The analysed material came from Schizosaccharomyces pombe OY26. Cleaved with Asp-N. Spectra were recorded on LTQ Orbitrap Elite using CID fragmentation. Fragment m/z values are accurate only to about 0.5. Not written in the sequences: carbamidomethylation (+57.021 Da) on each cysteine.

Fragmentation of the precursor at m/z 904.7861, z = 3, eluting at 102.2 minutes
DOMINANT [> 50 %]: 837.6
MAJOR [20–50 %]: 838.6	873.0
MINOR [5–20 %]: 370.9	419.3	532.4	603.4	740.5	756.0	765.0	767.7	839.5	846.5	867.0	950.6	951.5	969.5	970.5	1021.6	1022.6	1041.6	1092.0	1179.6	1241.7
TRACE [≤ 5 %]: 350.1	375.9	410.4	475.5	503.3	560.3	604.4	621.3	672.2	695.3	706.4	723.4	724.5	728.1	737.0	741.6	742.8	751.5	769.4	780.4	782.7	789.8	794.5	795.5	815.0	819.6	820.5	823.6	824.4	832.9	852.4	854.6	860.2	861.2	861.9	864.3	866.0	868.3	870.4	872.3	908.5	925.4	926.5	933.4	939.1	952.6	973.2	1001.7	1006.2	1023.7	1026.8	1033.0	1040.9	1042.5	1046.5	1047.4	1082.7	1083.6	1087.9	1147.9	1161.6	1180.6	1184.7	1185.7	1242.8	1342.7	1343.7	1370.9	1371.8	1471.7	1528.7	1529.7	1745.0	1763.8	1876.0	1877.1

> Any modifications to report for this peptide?
No, none to report.

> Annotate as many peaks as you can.
419.3 y(3), 532.4 y(4), 603.4 y(5), 604.4 y(5) isotope, 723.4 y(6)-NH3, 740.5 y(6), 765.0 b(15)++, 769.4 b(8), 820.5 y(7)-NH3, 837.6 y(7), 838.6 y(7) isotope, 846.5 b(16)++, 852.4 b(9)-H2O, 870.4 b(9), 950.6 y(8), 951.5 b(10)-H2O, 952.6 b(10)-H2O isotope, 969.5 b(10), 970.5 b(10) isotope, 1021.6 y(9), 1022.6 y(9) isotope, 1092.0 y(19)++, 1179.6 b(12), 1180.6 b(12) isotope, 1184.7 y(10), 1185.7 y(10) isotope, 1241.7 y(11), 1242.8 y(11) isotope, 1342.7 b(13), 1343.7 b(13) isotope, 1370.9 y(12), 1371.8 y(12) isotope, 1471.7 b(14), 1528.7 b(15), 1529.7 b(15) isotope, 1876.0 b(18), 1877.1 b(18) isotope

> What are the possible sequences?
DSGDGVTHTVPIYEGYALPHAIMRL
Reliability: almost certain

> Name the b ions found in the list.
b8, b9, b10, b12, b13, b14, b15, b16 and b18.

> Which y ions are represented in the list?
y3, y4, y5, y6, y7, y8, y9, y10, y11, y12 and y19.